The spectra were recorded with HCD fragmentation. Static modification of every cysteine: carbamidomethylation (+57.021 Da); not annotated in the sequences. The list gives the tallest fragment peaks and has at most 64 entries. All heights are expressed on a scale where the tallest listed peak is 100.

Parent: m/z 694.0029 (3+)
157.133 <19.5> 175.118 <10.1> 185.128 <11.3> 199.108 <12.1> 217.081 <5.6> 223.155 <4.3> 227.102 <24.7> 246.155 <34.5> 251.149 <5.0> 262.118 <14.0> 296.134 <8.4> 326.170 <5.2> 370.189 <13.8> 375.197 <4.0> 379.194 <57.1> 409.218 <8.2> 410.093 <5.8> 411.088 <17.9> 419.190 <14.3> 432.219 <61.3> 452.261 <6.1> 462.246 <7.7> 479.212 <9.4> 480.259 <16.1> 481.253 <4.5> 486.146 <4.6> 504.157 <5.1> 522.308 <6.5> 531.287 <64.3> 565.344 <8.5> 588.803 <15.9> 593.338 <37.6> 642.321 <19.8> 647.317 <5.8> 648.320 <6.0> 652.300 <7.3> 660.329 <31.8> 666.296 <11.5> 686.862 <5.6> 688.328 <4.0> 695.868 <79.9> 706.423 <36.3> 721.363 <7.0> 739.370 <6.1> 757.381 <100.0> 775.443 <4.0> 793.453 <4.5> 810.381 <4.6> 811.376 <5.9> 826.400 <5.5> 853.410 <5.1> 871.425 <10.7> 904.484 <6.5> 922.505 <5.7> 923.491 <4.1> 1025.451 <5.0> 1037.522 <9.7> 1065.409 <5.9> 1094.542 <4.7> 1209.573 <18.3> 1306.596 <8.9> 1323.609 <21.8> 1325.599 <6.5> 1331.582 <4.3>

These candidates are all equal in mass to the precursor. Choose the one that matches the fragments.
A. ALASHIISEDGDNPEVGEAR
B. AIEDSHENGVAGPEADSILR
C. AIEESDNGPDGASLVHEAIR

Option A. Count of matched b and y ions: 20 for A, 3 for B and 2 for C.

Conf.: confident
Ions assigned:
175.12 → y1
246.16 → y2
375.20 → y3
432.22 → y4
531.29 → y5
660.33 → y6
757.38 → y7
379.19 → y7++
871.43 → y8
185.13 → b2
480.26 → b5
593.34 → b6
706.42 → b7
793.45 → b8
922.51 → b9
1037.52 → b10
1094.54 → b11
1209.57 → b12
1323.61 → b13
853.41 → b17++
642.32 → y6-H2O
739.37 → y7-H2O
370.19 → y7-H2O++
462.25 → b5-H2O
775.44 → b8-H2O
904.48 → b9-H2O
1306.60 → b13-NH3
157.13 → a2
452.26 → a5
565.34 → a6
688.33 → precursor-NH3+++
199.11 → internal PE-CO
217.08 → internal SE
223.16 → internal HI-CO
227.10 → internal PE
251.15 → internal HI
296.13 → internal ASH
326.17 → internal PEV
409.22 → internal LASH